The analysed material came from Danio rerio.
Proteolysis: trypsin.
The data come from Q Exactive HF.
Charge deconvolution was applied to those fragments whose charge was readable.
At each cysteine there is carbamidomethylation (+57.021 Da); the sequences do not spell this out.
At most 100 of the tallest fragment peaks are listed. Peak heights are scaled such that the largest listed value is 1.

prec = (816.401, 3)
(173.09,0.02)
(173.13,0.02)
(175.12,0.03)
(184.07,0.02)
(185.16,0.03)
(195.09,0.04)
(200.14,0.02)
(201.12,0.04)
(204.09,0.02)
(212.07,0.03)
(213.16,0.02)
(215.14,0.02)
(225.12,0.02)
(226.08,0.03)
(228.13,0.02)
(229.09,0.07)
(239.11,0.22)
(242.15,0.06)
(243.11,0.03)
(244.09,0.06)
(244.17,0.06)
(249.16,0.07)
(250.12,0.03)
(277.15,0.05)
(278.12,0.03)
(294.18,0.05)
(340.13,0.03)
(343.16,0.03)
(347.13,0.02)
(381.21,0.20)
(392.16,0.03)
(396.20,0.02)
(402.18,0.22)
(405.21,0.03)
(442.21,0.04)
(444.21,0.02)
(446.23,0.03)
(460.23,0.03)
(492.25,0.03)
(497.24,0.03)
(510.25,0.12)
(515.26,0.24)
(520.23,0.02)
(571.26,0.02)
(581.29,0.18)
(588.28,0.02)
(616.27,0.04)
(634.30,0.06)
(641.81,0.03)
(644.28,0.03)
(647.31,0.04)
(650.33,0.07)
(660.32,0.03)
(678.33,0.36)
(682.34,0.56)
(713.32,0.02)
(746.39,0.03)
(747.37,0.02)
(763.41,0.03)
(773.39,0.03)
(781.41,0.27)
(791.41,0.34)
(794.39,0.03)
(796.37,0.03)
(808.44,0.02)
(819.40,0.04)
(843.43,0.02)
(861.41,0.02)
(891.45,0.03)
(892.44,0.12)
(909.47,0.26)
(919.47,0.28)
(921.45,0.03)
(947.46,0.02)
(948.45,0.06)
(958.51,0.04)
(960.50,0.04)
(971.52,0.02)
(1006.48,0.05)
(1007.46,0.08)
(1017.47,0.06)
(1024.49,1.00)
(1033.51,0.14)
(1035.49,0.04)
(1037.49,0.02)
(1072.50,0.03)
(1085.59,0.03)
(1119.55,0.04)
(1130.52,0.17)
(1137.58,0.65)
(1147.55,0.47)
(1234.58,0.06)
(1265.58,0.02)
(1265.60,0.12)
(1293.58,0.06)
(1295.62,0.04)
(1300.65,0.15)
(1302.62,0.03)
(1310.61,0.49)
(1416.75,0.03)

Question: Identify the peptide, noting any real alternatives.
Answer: THYLYLQNNYIDQVTAESFK
Match confidence: near certain

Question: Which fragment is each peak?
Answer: 294.18 y2; 381.21 y3; 510.25 y4; 581.29 y5; 682.34 y6; 781.41 y7; 909.47 y8; 1024.49 y9; 1137.58 y10; 1300.65 y11; 239.11 b2; 402.18 b3; 515.26 b4; 678.33 b5; 791.41 b6; 396.20 b6++; 919.47 b7; 1033.51 b8; 1147.55 b9; 1310.61 b10; 277.15 y2-NH3; 492.25 y4-H2O; 891.45 y8-H2O; 892.44 y8-NH3; 446.23 y8-H2O++; 1006.48 y9-H2O; 1007.46 y9-NH3; 660.32 b5-H2O; 773.39 b6-H2O; 1130.52 b9-NH3; 1293.58 b10-NH3; 650.33 a5; 173.09 internal TA; 173.13 internal VT-CO; 200.14 internal QV-CO; 201.12 internal VT; 228.13 internal QV; 229.09 internal NN; 242.15 internal LQ; 243.11 internal QN; 244.09 internal DQ; 250.12 internal NY-CO; 278.12 internal NY; 343.16 internal DQV; 392.16 internal NNY; 405.21 internal YLQ; 444.21 internal DQVT

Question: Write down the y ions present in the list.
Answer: y2, y3, y4, y5, y6, y7, y8, y9, y10 and y11.

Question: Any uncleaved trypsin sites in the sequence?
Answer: Missed cleavages: none.

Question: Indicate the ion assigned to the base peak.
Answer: The m/z 1024.49 peak is y9, meaning the last 9 residues (DQVTAESFK), charge 1+.

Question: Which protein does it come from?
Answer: Proline/arginine-rich end leucine-rich repeat protein (prelp, F1QY29), residues 106 to 125.